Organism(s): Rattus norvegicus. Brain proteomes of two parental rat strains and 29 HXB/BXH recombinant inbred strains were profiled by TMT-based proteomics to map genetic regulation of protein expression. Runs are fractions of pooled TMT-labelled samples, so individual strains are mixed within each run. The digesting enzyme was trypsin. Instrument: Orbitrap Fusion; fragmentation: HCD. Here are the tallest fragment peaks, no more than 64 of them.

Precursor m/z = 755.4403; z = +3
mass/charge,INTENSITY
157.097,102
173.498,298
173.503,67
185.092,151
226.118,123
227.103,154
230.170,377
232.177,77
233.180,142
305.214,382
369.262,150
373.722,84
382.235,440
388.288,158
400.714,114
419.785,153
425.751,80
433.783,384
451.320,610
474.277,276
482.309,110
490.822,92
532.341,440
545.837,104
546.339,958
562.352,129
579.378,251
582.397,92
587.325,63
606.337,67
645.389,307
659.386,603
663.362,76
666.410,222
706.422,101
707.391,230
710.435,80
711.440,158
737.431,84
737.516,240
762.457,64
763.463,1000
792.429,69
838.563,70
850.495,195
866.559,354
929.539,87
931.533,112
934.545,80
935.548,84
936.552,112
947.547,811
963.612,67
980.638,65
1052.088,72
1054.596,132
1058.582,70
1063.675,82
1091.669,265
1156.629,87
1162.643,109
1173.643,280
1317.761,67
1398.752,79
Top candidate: (tmtpro)-K(tmtpro)EPQPEPSPSQK(tmtpro) (very high)
Precursor mass error: -0.1 ppm | Backbone bonds with an ion: 10 of 11 | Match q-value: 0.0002 | Residues whose order the peaks leave open: P5-E6
Peak labels: 451.320 = y1, 579.378 = y2, 666.410 = y3, 763.463 = y4, 382.235 = y4 2+, 850.495 = y5, 425.751 = y5 2+, 947.547 = y6, 474.277 = y6 2+, 1173.643 = y8, 587.325 = y8 2+, 1398.752 = y10, 737.516 = b1, 369.262 = b1 2+, 866.559 = b2, 433.783 = b2 2+, 963.612 = b3, 482.309 = b3 2+, 1091.669 = b4, 546.339 = b4 2+, 1317.761 = b6, 659.386 = b6 2+, 562.352 = y2-NH3, 373.722 = y4-NH3 2+, 929.539 = y6-H2O, 1058.582 = y7-H2O, 838.563 = a2, 1063.675 = a4, 157.097 = int. PS-CO, 185.092 = int. PS, 226.118 = int. PQ, 227.103 = int. EP, 305.214 = tag ion